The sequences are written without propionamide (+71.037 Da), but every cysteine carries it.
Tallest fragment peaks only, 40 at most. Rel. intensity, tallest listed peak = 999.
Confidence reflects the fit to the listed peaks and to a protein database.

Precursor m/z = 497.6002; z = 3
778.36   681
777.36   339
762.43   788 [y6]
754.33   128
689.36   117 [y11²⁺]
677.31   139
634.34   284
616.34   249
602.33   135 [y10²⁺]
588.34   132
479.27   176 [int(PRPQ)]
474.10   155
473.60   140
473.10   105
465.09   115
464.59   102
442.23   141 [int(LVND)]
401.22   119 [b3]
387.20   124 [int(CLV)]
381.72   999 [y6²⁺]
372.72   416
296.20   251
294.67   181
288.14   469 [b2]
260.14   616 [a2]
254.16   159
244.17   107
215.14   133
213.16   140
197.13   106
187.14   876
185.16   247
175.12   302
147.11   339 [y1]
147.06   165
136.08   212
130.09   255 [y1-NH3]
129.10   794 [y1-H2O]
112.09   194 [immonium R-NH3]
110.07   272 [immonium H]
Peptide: ICLVNDPRPQHK
Confidence: good, 90%
Alternative assignments: -
From protein: Bleomycin hydrolase (BLMH, Q13867); Species: Homo sapiens

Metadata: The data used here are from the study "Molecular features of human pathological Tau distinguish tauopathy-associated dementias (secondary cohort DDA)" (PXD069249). Source species: Homo sapiens. Sample conditions: material: brain tissue, Brodmann area 39; extract: sarkosyl-insoluble fraction; clinical group: corticobasal degeneration. The proteins underwent trypsin digestion. MS2 spectra: HCD, acquired on Q Exactive HF.